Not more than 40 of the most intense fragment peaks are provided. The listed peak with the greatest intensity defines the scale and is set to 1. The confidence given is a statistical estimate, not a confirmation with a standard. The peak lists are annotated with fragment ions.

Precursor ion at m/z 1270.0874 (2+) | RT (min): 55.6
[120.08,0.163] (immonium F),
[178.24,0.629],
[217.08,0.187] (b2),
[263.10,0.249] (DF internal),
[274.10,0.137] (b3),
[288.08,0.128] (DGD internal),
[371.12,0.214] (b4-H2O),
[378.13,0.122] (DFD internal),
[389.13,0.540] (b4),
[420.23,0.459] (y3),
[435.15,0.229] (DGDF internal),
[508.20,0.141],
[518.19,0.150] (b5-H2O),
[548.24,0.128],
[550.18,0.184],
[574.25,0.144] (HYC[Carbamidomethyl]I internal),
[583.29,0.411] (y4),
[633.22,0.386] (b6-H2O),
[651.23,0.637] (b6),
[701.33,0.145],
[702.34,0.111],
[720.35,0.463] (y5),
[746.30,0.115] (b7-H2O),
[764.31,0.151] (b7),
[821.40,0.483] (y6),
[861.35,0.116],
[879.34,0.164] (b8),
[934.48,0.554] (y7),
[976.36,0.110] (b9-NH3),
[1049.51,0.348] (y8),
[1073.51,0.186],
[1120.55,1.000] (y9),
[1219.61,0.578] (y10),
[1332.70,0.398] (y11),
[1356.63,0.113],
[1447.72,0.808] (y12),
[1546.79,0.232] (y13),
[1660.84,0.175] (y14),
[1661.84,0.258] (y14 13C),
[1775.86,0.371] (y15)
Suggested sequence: TDGDFDIDNVDLVADITHYC[Carbamidomethyl]IK (very high)
Calculated mass: 2538.1584 Da
Error: +0.7 ppm
Share of listed intensity explained: 86%
Backbone bonds with an ion: 17 of 21
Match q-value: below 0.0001
Measured neutral mass: 2538.160 Da
Order taken from the database: T1-D2, F5-D6, C20-K22

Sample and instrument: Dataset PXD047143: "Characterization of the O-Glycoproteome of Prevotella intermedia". This sample is of Prevotella intermedia ATCC 25611 = DSM 20706 origin. Proteolysis: trypsin. What were the spectra measured on? Orbitrap Fusion Lumos.